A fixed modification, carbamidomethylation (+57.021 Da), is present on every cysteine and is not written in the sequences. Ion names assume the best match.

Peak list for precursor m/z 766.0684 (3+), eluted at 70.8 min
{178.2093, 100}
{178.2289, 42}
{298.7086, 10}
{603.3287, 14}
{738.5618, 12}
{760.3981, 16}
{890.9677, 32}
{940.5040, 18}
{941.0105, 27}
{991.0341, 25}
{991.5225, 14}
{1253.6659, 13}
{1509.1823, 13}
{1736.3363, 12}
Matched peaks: 1253.6659 (y_11) | 890.9677 (y_15++) | 940.5040 (y_16++ +V) | 991.0341 (y_17++ +T) | 760.3981 (precursor-NH3+++) | 941.0105 (y_16++ M+1)
Peptide matches:
1. SDLTVDAVK[+114.0429]LHNELQSGSLR (low, 60%)
2. none of these (low, 40%)
Measured neutral mass: 2295.183 Da

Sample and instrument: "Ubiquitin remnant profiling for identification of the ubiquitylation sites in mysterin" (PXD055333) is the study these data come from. The sample is from Homo sapiens. Experimental condition: strain: HEK293T; material: cells; genotype: mysterin wild type overexpression; extract: K-ε-GG ubiquitin remnant peptide enrichment. Cleavage enzyme: trypsin. The instrument in this experiment was Orbitrap Fusion Lumos; ions were fragmented by HCD.